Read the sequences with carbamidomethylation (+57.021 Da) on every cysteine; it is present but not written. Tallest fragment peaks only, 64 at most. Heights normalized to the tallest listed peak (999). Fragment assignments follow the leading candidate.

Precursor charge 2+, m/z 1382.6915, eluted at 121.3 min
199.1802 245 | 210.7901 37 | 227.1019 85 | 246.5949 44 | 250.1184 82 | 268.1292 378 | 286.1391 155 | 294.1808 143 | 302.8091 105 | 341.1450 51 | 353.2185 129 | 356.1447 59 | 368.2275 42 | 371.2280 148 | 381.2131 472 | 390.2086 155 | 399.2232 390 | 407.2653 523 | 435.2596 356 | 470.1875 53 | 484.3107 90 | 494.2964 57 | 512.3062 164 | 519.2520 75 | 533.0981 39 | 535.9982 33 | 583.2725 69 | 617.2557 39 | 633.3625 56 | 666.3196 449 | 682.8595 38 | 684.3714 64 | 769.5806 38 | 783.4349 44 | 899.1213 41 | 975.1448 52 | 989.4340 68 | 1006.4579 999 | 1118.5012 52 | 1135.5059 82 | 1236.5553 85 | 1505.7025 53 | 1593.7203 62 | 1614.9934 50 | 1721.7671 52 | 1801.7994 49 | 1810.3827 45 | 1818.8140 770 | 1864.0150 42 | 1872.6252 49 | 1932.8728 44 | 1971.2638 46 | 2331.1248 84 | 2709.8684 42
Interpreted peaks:
  390.2086 y3 +SQR
  519.2520 y4 +E
  666.3196 y5 +F
  1006.4579 y8 +PQD
  1135.5059 y9 +E
  1236.5553 y10 +T
  1721.7671 y14
  1818.8140 y15 +P
  435.2596 b4
  633.3625 b6 +PT
  989.4340 y8-NH3
  1801.7994 y15-NH3
  294.1808 a3
  407.2653 a4
  227.1019 int PE
  268.1292 int PTS-H2O
  286.1391 int PTS
  341.1450 int PQD
  356.1447 int PEE
  399.2232 int IPTS
  470.1875 int PEEN
  512.3062 int PTSLI
  583.2725 int PEENL
  617.2557 int PQDFE
Interpretation: [Gln->pyro-Glu]-QPLIPTSLIPEENLTEPQDFESQR [high, 90%]
Modified residues: cyclisation to pyroglutamate on the N-terminus; Molecular formula: C122H190N30O43; Theoretical neutral mass: 2763.3603 Da; Share of listed intensity explained: 69%; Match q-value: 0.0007; Source protein: Protein translocation protein SEC63 (SEC63, P14906); Position in protein: 462-485

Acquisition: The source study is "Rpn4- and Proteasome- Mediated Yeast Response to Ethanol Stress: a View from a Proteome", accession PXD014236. Sample organism: Saccharomyces cerevisiae. Sample conditions: medium: YPD. The digest was prepared with trypsin. Analysis was carried out on Q Exactive HF.